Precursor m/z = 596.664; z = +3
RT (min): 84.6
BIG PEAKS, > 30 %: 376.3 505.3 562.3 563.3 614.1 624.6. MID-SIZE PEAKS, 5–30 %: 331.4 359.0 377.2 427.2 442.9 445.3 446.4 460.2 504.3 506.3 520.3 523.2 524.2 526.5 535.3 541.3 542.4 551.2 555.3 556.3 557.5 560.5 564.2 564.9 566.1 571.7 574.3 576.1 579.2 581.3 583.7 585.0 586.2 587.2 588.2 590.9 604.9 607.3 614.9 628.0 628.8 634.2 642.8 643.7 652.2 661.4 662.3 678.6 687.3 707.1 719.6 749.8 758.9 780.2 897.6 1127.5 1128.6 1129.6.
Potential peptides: {"IVLTNPVC[Carbamidomethyl]TEVGEK[TMT6plex]": 0.99}
Modifications: carbamidomethylation on C8 and a TMT 6/10/11-plex tag on K14; Calculated mass: 1786.9702 Da; Cleavages seen: 8 of 13; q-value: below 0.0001
Assigned peaks: 331.4 [y4++], 376.3 [y1], 377.2 [y1 isotope], 427.2 [b4], 505.3 [y2], 526.5 [y7++], 541.3 [b5], 542.4 [b5 isotope], 555.3 [b10-H2O++], 562.3 [y3], 563.3 [y3 isotope], 590.9 [prec-H2O+++], 604.9 [b11-H2O++], 614.1 [b11++], 624.6 [y9++], 642.8 [b12++], 661.4 [y4], 662.3 [y4 isotope], 707.1 [b13++], 897.6 [b8], 1127.5 [b10]

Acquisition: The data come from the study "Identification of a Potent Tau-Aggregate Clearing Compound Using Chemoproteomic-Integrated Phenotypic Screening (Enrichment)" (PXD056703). Sample origin: Homo sapiens. Conditions of this sample: strain: SH-SY5Y; material: cell lysate; extract: streptavidin enrichment of probe-labelled proteins. The proteins had been digested by trypsin. The instrument was Orbitrap Fusion Lumos, and the fragmentation method was CID. Fragment masses are of low resolution, good to about 0.5 m/z.